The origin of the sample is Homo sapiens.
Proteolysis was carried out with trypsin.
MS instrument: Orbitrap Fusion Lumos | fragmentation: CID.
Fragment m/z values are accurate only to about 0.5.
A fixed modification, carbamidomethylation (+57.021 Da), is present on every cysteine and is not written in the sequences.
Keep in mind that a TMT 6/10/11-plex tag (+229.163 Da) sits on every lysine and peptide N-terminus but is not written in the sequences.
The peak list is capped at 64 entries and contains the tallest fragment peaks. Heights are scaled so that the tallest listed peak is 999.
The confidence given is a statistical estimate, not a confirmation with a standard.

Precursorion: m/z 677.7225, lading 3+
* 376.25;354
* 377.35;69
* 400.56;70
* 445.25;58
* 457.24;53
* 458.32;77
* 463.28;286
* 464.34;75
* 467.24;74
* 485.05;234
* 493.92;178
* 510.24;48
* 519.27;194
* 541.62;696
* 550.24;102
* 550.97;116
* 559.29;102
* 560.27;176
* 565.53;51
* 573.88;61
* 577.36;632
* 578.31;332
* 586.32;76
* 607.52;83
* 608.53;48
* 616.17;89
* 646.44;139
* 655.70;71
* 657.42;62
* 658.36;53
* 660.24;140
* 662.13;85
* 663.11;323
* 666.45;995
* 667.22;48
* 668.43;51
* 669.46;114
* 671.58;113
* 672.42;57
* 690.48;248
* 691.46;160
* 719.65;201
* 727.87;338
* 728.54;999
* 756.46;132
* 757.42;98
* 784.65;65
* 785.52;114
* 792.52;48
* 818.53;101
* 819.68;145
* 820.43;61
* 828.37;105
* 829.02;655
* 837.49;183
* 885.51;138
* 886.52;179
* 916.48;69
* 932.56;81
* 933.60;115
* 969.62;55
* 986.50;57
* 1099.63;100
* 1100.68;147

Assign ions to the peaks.
y1 +K at 376.25; y2 +S at 463.28; y3 +N at 577.36; y4 +L at 690.48; y5 +Q at 818.53; y6 +N at 932.56; y8++ +TL at 573.88; b2 +NL at 457.24; b3 +E at 586.32; b4 +A at 657.42; b5 +V at 756.46; b6 +E at 885.51; b7 +T at 986.50; b7++ at 493.92; b8 +L at 1099.63; b8++ at 550.24; b9++ +N at 607.52; b10++ +Q at 671.58; b11++ +L at 727.87; b13++ +NS at 828.37; y2-H2O at 445.25; b8-H2O++ at 541.62; b13-H2O++ at 819.68; y1 M+1 at 377.35; y2 M+1 at 464.34

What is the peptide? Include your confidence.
{"NLEAVETLNQLNSK": "99%"}